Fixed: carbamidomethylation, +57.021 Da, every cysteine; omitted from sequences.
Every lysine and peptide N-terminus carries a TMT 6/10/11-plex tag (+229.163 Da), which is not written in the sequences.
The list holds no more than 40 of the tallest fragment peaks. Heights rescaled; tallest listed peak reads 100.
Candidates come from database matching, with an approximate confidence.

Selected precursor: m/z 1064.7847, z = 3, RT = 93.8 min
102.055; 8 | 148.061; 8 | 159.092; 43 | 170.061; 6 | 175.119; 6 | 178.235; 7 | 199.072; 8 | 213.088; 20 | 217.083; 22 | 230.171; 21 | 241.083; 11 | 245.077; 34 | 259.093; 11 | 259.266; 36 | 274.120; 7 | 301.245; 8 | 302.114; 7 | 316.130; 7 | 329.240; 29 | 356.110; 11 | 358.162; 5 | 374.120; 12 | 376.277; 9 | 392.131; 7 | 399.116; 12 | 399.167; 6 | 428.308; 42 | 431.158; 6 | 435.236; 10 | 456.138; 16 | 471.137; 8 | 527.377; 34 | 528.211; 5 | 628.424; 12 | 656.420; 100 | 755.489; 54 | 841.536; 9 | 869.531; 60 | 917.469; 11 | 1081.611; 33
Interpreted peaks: y1 +E = 148.06; y3 +DE = 392.13; b1 +V = 329.24; b2 +V = 428.31; b3 +V = 527.38; b4 +E = 656.42; b5 +V = 755.49; b6 +N = 869.53; b8 +PD = 1081.61; y2-H2O = 259.09; y3-H2O = 374.12; a1 = 301.25; a4 = 628.42; a6 = 841.54; internal-PD = 213.09; internal-ED-CO = 217.08; internal-ED = 245.08; internal-DW-CO = 274.12; internal-DW = 302.11; internal-WE = 316.13; internal-DEL = 358.16; internal-PDW = 399.17; internal-DWE = 431.16; internal-PDWE = 528.21; E immonium = 102.06; W immonium = 159.09; tag ion = 230.17
Possible peptides:
1. VVVEVNPDWEEDDEEDWEDELDEE, 90%
Mods: only the fixed ones
Monoisotopic mass: 3191.3305 Da
Precursor mass error: +0.5 ppm
Explained intensity: 80%
Source protein: Spore coat protein E (cotE, P14016)
Organism: Bacillus subtilis
Measured neutral mass: 3191.332 Da
Cleavage: one end was not made by the enzyme
Order not shown by the fragments: P7-D8, W9-L21, D22-E23

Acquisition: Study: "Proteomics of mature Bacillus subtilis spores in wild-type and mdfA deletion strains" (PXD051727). The origin of the sample is Bacillus subtilis PY79. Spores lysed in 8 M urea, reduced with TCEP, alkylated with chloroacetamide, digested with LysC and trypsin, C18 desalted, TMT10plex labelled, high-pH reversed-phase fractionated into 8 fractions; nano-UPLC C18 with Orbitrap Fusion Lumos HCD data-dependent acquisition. Experimental condition: strain: PY79; material: mature spores; extract: high pH reversed-phase peptide fraction; fraction: 1. Digested with trypsin.